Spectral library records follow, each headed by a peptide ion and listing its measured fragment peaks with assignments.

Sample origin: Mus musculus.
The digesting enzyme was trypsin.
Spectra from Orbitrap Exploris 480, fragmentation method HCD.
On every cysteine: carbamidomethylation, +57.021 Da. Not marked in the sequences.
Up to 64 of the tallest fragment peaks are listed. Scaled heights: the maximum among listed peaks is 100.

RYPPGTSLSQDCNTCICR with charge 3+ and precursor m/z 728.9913
- 175.119(46) = y1
- 197.220(31)
- 204.087(49)
- 216.097(34) = SQ internal
- 228.348(57)
- 335.150(80) = y2
- 362.183(36)
- 528.274(51)
- 608.263(39) = y4
- 668.337(39)
- 709.319(49) = y5
- 712.316(43)
- 741.371(62) = b7-H2O
- 759.375(100) = b7
- 823.365(77) = y6
- 824.349(47)
- 855.419(43) = b8-NH3
- 872.459(50) = b8
- 983.397(46) = y7
- 1013.438(61)
- 1015.451(45)
- 1098.405(58) = y8
- 1100.419(57)
- 1314.498(50)
- 2050.077(35)
Confidence: very high, 99%

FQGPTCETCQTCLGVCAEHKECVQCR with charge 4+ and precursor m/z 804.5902
- 228.340(6)
- 246.127(5)
- 259.108(7) = b2-NH3
- 262.087(6) = TC internal
- 276.135(17) = b2
- 289.099(6) = CQ internal
- 290.087(18)
- 333.155(7) = b3
- 373.121(4)
- 452.188(5)
- 461.194(5)
- 486.700(5)
- 513.249(4) = b5-H2O
- 532.200(5)
- 558.756(9) = y8 2+
- 636.278(5)
- 642.825(5)
- 643.070(11)
- 646.761(5)
- 647.252(8)
- 655.258(4)
- 655.761(5)
- 673.277(5) = b6-H2O
- 683.346(14)
- 683.586(16)
- 683.833(12)
- 691.292(5) = b6
- 706.308(4)
- 722.308(7) = y5
- 723.967(4)
- 734.107(9)
- 734.351(8)
- 738.812(30) = y11 2+
- 759.990(6)
- 788.087(4)
- 788.355(9)
- 788.834(8)
- 816.856(100) = y13 2+
- 820.329(9) = b7
- 851.340(12)
- 873.399(58) = y14 2+
- 889.688(4)
- 903.371(8) = b8-H2O
- 904.347(4) = b8-NH3
- 921.378(14) = b8
- 944.902(7) = y15-NH3 2+
- 953.414(52) = y15 2+
- 974.734(9)
- 979.444(9) = y7
- 980.468(4)
- 980.734(12) = y24 3+
- 981.393(4)
- 1003.937(51) = y16 2+
- 1035.392(4)
- 1059.458(16) = y17-NH3 2+
- 1060.436(4)
- 1067.966(13) = y17 2+
- 1081.407(7) = b9
- 1116.501(11) = y8
- 1139.457(5)
- 1147.982(10) = y18 2+
- 1198.504(8) = y19 2+
- 1316.586(6) = y10
- 1476.602(5) = y11
Confidence: very high, 99%

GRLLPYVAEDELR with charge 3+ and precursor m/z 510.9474
- 155.082(3)
- 171.112(3) = VA internal
- 173.093(7) = AE-CO internal
- 175.119(11) = y1
- 201.088(5) = AE internal
- 223.155(2)
- 228.345(6)
- 233.130(5) = PY-CO internal
- 245.078(2) = ED internal
- 255.181(11)
- 261.122(2) = PY internal
- 269.179(24) = b5 2+
- 279.098(2)
- 287.948(2)
- 288.202(17) = y2
- 296.204(2)
- 336.714(8)
- 350.712(3) = b6 2+
- 350.905(2)
- 386.249(5)
- 400.241(7) = b7 2+
- 412.303(3) = a4
- 417.248(11) = y3
- 440.298(22) = b4
- 515.248(3) = y4-NH3
- 532.271(29) = y4
- 537.351(2) = b5
- 558.342(7)
- 643.307(6) = y5-H2O
- 661.313(38) = y5
- 661.443(3)
- 672.419(31) = a6
- 696.337(2)
- 700.414(93) = b6
- 700.569(3)
- 702.428(2)
- 707.098(2)
- 714.343(2) = y6-H2O
- 732.212(2)
- 732.351(100) = y6
- 732.519(4)
- 771.486(13) = a7
- 799.484(17) = b7
- 805.802(2)
- 831.419(22) = y7
- 870.525(5) = b8
- 994.491(3) = y8
Confidence: very high, 99%

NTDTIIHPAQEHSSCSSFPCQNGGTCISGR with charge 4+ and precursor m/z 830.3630
- 228.353(16)
- 230.096(28) = PC-CO internal
- 232.141(23) = y2
- 258.091(40) = PC internal
- 275.118(15)
- 290.088(14)
- 319.173(49) = y3
- 386.151(27) = PCQ internal
- 414.164(17) = b4-H2O
- 432.259(24) = y4
- 527.248(21) = b5-H2O
- 528.243(11)
- 545.254(16) = b5
- 592.284(31) = y5
- 637.761(13)
- 645.268(33) = y12-NH3 2+
- 645.772(49) = y12-NH3 2+ isotope
- 653.786(43) = y12 2+
- 654.288(50) = y12 2+ isotope
- 658.338(14) = b6
- 693.334(23) = y6
- 750.356(43) = y7
- 795.402(30) = b7
- 807.377(100) = y8
- 846.876(11)
- 881.393(15) = b16-NH3 2+
- 881.880(14)
- 886.386(11)
- 887.369(16)
- 890.396(20)
- 904.393(27) = y9-NH3
- 915.394(19)
- 915.901(38)
- 916.396(50)
- 921.418(88) = y9
- 924.402(45) = b17-H2O 2+
- 924.906(98) = b17-NH3 2+
- 933.411(27) = b17 2+
- 933.903(35)
- 975.918(11)
- 984.437(18)
- 989.926(19)
- 992.941(24)
- 993.946(44)
- 997.934(33) = b18-H2O 2+
- 998.438(65) = b18-NH3 2+
- 998.936(90) = b18-NH3 2+ isotope
- 1006.948(24) = b18 2+
- 1007.438(49)
- 1015.434(13)
- 1016.420(14)
- 1032.445(27) = y10-NH3
- 1049.486(37) = y10
- 1136.477(23)
- 1190.480(18)
- 1191.485(18) = y11-H2O
- 1192.480(24) = y11-NH3
- 1193.500(20)
- 1200.484(13)
- 1209.499(18) = y11
- 1220.497(11)
- 1290.527(12)
- 1306.551(14) = y12
- 1307.541(14)
Confidence: very high, 99%